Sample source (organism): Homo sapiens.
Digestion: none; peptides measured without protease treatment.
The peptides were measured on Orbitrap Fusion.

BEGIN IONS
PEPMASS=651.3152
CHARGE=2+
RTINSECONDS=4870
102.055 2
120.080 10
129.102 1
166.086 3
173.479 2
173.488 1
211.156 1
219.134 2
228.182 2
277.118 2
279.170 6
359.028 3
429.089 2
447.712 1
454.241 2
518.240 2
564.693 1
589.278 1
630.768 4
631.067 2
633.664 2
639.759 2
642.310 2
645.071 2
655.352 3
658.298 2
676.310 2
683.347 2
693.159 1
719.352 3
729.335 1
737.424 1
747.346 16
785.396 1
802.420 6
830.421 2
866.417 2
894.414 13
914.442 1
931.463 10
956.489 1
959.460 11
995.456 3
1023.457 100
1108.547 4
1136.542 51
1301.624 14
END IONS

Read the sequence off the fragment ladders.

The precursor's neutral mass is 1300.616 Da, given m/z 651.3152 and charge 2+.

b series, N-terminal end first, starting from the mass of a proton (1.007):
b? 518.240: +517.233 = an unresolved gap
b? 589.278: +71.038 = A
b? 676.310: +87.032 = S
b? 747.346: +71.036 = A
b? 894.414: +147.068 = F
b? 1023.457: +129.043 = E
b? 1136.542: +113.085 = L/I
Remaining mass between the last b ion and MH+ - H2O: 147.07 = F

Sequence with mass gaps: {517.233}ASAFELF. L = Leu or Ile.

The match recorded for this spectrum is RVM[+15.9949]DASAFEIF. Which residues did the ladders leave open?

Gap 517.233 -> RVM[+15.9949]D (517.232)
Whole peptide: calculated 1300.612 Da, measured 1300.616.

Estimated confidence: confident
Peaks accounted for: 166.086 y1; 279.170 y2; 518.240 b4; 589.278 b5; 676.310 b6; 747.346 b7; 894.414 b8; 447.712 b8 2+; 1023.457 b9; 1136.542 b10; 454.241 b4-CH4SO; 658.298 b6-H2O; 683.347 b7-CH4SO; 729.335 b7-H2O; 830.421 b8-CH4SO; 959.460 b9-CH4SO; 228.182 a2; 719.352 a7; 866.417 a8; 995.456 a9; 1108.547 a10; 642.310 precursor-H2O 2+; 1301.624 precursor; 277.118 int FE; 102.055 immonium E; 120.080 immonium F